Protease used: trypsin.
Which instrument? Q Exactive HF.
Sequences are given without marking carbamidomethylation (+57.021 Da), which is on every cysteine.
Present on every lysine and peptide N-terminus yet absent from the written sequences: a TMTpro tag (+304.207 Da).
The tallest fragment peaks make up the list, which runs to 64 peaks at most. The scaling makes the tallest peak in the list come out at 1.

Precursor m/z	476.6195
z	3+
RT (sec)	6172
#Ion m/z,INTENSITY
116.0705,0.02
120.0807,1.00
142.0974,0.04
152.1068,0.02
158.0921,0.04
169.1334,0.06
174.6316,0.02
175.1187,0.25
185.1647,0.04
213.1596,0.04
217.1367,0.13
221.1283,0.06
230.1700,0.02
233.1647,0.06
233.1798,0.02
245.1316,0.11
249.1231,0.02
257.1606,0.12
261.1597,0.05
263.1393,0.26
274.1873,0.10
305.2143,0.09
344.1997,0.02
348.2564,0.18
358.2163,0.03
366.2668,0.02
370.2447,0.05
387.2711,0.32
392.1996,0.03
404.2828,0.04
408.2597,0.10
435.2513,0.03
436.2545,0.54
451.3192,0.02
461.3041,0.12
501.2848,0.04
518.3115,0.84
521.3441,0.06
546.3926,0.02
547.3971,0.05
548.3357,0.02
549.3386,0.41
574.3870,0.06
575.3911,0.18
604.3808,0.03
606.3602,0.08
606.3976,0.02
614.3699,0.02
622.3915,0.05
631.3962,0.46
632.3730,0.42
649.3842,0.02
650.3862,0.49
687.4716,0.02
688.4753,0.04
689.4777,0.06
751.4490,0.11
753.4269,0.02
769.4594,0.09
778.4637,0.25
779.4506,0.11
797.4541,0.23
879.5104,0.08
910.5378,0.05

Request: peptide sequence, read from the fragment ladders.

The neutral mass is 1426.837 Da for the 3+ precursor at m/z 476.6195.

y series, C-terminal end first, starting from the mass of water plus a proton (19.018):
y1 175.1187: +156.1009 = R
y2 274.1873: +99.0686 = V
y3 387.2711: +113.0838 = L/I
y4 518.3115: +131.0404 = M
y5 631.3962: +113.0847 = L/I
y6 778.4637: +147.0675 = F
y7 879.5104: +101.0467 = T
From the final y ion to the full peptide (MH+): 548.33 = possibly F + P, or L/I + M, after taking off the terminal +304.21 (order not shown)

With a proton (1.007) as the starting point, the b ladder from the N-terminus reads:
b1 436.2545: +435.2472 = M with the terminal +304.21
b2 549.3386: +113.0841 = L/I
b3 650.3862: +101.0476 = T
b4 797.4541: +147.0679 = F
b5 910.5378: +113.0837 = L/I

Matched peptide: MLTFLMLVR. Calculated mass: 1426.836 Da. The steps do not tell L from I, so the letters chosen there are not shown by the ladders.

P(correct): 99%
Annotation: 175.1187: y1, 274.1873: y2, 387.2711: y3, 518.3115: y4, 631.3962: y5, 778.4637: y6, 879.5104: y7, 436.2545: b1, 549.3386: b2, 650.3862: b3, 797.4541: b4, 910.5378: b5, 158.0921: y1-NH3, 257.1606: y2-NH3, 370.2447: y3-NH3, 501.2848: y4-NH3, 614.3699: y5-NH3, 632.3730: b3-H2O, 779.4506: b4-H2O, 408.2597: a1, 521.3441: a2, 622.3915: a3, 769.4594: a4, 185.1647: internal LV-CO, 213.1596: internal LV, 217.1367: internal LM-CO, 221.1283: internal TF-CO, 233.1647: internal FL-CO, 245.1316: internal LM, 249.1231: internal TF, 261.1597: internal FL, 344.1997: internal MLV, 358.2163: internal LML, 392.1996: internal FLM, 120.0807: imm F, 305.2143: tag ion